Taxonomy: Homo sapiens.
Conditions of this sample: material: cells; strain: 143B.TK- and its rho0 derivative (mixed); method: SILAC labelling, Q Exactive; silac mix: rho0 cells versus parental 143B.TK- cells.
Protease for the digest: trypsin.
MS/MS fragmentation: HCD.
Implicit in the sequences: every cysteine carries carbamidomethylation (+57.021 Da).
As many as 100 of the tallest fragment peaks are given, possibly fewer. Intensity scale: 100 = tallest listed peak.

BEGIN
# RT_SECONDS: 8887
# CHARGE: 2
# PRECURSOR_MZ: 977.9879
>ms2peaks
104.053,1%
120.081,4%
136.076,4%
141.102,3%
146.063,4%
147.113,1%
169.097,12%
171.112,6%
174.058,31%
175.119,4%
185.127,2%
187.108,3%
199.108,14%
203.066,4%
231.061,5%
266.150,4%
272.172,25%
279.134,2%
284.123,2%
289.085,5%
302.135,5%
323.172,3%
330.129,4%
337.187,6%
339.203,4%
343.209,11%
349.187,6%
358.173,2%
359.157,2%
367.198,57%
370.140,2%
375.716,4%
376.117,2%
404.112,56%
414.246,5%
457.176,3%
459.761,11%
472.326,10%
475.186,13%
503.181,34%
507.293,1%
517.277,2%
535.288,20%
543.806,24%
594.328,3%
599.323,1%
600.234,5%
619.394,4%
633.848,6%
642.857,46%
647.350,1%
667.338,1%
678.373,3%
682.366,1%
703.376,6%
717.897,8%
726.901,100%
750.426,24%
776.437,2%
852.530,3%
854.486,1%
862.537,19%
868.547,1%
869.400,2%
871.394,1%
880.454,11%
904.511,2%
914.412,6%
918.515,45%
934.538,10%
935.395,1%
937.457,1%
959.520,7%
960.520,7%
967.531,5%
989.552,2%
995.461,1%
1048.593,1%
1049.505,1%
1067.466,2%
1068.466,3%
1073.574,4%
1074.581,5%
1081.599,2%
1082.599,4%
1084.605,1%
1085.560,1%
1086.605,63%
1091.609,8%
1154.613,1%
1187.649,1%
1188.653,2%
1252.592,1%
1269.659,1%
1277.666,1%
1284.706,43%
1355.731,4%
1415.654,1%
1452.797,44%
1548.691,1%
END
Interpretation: (+42.01)-MDDVPAPTPAPAPPAAAAPR, probability 99%
Calculated monoisotopic mass: 1953.9618 Da
Mass error: -0.3 ppm
Protein: Flt3-interacting zinc finger protein 1 (FIZ1, Q96SL8)
Residues: 1-20
Organism: Homo sapiens
Observed mass: 1953.961 Da
Stretches of unproven order: P11-A12, P13-A16
Peak labels: y1 (175.12), y2 (272.17), y3 (343.21), y4 (414.25), y8 (750.43), y10 (918.52), y10++ (459.76), y11 (989.55), y12 (1086.61), y12++ (543.81), y13 (1187.65), y13++ (594.33), y14 (1284.71), y14++ (642.86), y15 (1355.73), y15++ (678.37), y16 (1452.80), y16++ (726.90), y17++ (776.44), b1 (174.06), b2 (289.09), b3 (404.11), b4 (503.18), b5 (600.23), y12-NH3++ (535.29), y14-H2O++ (633.85), y16-H2O++ (717.90), a1 (146.06), a3 (376.12), a4 (475.19), PA-CO internal (141.10), PA internal (169.10), PT-CO internal (171.11), PT internal (199.11), DD-CO internal (203.07), DD internal (231.06), PAP internal (266.15), DDV internal (330.13), PAPA internal (337.19), PAPT internal (367.20), immonium M (104.05), y13 isotope (1188.65)